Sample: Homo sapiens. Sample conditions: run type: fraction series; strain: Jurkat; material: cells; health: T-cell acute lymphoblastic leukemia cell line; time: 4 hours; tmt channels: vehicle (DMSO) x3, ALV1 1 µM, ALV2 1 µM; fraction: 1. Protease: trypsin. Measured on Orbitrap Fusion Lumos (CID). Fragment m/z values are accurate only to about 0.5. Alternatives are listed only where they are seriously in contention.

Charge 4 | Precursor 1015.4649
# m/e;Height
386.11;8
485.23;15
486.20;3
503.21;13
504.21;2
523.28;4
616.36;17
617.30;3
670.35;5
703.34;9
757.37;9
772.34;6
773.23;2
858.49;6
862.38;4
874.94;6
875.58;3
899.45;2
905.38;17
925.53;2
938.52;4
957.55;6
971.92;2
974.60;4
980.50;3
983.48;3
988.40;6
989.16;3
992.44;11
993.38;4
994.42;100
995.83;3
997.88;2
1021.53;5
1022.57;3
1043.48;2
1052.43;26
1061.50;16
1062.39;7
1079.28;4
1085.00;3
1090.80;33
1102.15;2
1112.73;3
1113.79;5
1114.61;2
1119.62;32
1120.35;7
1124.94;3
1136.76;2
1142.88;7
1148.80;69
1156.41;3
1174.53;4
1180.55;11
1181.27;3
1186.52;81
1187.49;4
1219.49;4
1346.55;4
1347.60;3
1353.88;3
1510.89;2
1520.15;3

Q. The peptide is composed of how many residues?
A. The peptide has 34 residues.

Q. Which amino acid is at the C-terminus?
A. Lysine, K.

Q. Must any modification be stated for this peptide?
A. Yes, list acetylation on the N-terminus, oxidation on M33 and a TMT 6/10/11-plex tag on K34.

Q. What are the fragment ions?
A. 994.42 = y24^3, 1186.52 = y30^3, 1148.80 = y29^3, 1090.80 = y27^3, 1119.62 = y28^3, 1052.43 = y26^3, 905.38 = b8, 616.36 = b5, 1061.50 = b10-H2O, 485.23 = b4-H2O, 503.21 = b4, 992.44 = b9, 1180.55 = y30-H2O^3 or y30-NH3^3, 757.37 = y4, 703.34 = b6, 386.11 = b3-H2O, 1062.39 = b10-H2O M+1, 858.49 = y5, 874.94 = y13^2, 772.34 = b7-H2O, 1021.53 = y6, 670.35 = y3, 523.28 = y2, 1346.55 = b13, 993.38 = b9 M+1, 486.20 = b4-H2O M+1, 1022.57 = y6 M+1, 617.30 = b5 M+1, 1347.60 = b13 M+1, 925.53 = y14^2, 504.21 = b4 M+1, 773.23 = b7-H2O M+1

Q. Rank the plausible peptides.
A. [Acetyl]-METVISSDSSPAVENEHPQETPESNNSVYTSFM[Oxidation]K[TMT6plex] [almost certain, 99%]

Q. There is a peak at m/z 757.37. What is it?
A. It is y4 at m/z 757.37: the last 4 residues (SFMK), charge 1+.

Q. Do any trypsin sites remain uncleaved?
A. Zero.